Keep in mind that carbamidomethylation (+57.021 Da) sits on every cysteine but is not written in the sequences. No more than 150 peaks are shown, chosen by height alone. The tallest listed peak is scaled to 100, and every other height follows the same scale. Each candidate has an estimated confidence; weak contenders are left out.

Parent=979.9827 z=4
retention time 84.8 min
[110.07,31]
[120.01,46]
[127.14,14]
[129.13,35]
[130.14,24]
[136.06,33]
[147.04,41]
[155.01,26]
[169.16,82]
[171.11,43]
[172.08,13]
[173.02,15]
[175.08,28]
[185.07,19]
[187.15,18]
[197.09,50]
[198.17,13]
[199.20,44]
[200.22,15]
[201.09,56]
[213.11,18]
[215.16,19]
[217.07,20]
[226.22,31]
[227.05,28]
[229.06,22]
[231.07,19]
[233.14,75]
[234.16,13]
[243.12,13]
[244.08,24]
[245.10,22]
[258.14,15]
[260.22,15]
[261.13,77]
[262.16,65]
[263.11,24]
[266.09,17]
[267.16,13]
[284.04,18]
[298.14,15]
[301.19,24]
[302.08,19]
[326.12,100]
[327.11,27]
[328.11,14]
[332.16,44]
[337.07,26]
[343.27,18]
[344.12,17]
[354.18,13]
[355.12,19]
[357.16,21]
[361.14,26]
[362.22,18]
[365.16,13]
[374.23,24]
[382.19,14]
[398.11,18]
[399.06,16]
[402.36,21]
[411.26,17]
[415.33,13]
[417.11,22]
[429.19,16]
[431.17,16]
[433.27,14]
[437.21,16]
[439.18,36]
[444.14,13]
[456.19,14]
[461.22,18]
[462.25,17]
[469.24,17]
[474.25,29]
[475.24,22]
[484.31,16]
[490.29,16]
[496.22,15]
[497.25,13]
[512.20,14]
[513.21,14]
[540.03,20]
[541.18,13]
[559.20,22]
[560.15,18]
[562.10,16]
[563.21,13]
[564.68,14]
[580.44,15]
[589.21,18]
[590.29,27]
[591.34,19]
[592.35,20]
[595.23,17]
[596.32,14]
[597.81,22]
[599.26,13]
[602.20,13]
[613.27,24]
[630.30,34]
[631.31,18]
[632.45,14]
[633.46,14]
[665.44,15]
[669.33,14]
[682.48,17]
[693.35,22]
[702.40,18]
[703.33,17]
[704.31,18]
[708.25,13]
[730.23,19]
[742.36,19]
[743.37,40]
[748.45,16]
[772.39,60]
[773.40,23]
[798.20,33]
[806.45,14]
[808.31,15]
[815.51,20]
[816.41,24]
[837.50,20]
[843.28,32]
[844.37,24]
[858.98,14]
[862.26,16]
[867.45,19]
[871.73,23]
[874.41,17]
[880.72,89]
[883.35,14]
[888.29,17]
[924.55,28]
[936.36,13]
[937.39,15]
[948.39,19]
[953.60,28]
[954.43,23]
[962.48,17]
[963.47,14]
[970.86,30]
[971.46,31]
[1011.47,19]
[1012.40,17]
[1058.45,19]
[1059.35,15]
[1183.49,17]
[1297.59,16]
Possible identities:
- FLAETDQGPVPVEITEVEDDHVVVDGN[Deamidated]HMLAGQNLK (confidence 80%)
- FLAETDQGPVPVEITEVEDDHVVVDGNHMLAGQNLK via the M+1 peak (confidence 15%)
Fragment assignments under the best match:
| m/z | ion |
|---|---|
| 110.07 | imm. H |
| 120.01 | imm. F |
| 129.13 | y1-H2O |
| 147.04 | y1 |
| 233.14 | a2 |
| 243.12 | b2-H2O or y2-NH3 |
| 260.22 | y2 |
| 261.13 | b2 |
| 332.16 | b3 |
| 357.16 | y3-NH3 |
| 374.23 | y3 |
| 461.22 | b4 |
| 559.20 | y5 |
| 613.27 | y6-NH3 |
| 630.30 | y6 |
| 631.31 | y6+i |
| 743.37 | y7 |
| 862.26 | b8 |
| 874.41 | y8 |
| 1011.47 | y9 |
| 1058.45 | b10 |
| 1059.35 | b10+i |
| 1183.49 | y11 |

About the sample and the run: The origin of the sample is Salmonella phage SPN3US. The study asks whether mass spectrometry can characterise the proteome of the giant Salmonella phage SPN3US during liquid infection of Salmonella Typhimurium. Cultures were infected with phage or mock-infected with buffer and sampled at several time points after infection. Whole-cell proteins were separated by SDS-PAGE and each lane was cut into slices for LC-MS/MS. Proteins were cut into peptides with trypsin. Spectrometer: Orbitrap Fusion Lumos. The fragment scans are low resolution (about ±0.5 m/z).